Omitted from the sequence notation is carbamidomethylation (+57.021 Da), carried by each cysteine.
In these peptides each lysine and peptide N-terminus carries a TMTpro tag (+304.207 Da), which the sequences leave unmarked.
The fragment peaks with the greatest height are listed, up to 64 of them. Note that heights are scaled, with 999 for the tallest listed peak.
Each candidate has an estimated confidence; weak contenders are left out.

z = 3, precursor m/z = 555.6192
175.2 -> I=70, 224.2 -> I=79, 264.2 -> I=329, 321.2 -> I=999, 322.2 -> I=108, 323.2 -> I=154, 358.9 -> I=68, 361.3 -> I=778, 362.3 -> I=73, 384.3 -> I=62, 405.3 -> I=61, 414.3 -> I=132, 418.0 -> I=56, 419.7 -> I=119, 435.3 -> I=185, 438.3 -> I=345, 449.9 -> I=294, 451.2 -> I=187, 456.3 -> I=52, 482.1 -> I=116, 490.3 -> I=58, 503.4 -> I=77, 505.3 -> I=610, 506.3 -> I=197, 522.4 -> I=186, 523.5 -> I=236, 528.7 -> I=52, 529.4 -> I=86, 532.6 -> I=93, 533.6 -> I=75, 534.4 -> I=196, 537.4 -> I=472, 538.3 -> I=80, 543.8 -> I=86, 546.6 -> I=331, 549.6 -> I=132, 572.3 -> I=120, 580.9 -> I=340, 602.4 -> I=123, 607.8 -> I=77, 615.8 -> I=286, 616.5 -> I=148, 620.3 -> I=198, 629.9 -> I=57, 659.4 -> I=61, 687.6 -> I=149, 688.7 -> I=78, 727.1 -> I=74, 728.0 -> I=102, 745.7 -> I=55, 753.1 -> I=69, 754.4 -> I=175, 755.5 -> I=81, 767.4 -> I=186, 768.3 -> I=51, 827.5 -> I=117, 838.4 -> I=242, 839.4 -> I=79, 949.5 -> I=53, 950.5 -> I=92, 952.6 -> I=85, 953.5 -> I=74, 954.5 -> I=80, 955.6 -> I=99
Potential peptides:
#1 AEPPQAM(+15.99)NALM(+15.99)R, 99%
Elemental formula: C63[13C]7H118N18[15N]2O22S2
Calculated mass: 1663.8347 Da
Explained intensity: 35%
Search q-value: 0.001
Observed mass: 1663.836 Da
Order not shown by the fragments: A1-E2, P4-Q5
Fragment ions: 175.2 -> y1, 322.2 -> y2, 435.3 -> y3, 506.3 -> y4, 620.3 -> y5, 767.4 -> y6, 384.3 -> y6²⁺, 838.4 -> y7, 419.7 -> y7²⁺, 532.6 -> y9²⁺, 580.9 -> y10²⁺, 505.3 -> b2, 602.4 -> b3, 827.5 -> b5, 449.9 -> b6²⁺, 523.5 -> b7²⁺, 615.8 -> b9²⁺, 549.6 -> parent-H2O³⁺, 768.3 -> y6 iso1, 839.4 -> y7 iso1

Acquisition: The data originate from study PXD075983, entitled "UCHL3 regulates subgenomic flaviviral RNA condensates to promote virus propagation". Organism of origin: Homo sapiens. Sample details: strain: HEK293; material: streptavidin pulldown of cell lysate; extract: biotinylated proteins (BASU proximity labelling, streptavidin enrichment); mixed conditions: ZIKV sfRNA-BoxB or control RNA motif, Zika virus or mock infection. Digestion was done with trypsin. Instrument: Q Exactive HF, CID. Fragments were measured at unit resolution, so match them within 0.5 m/z.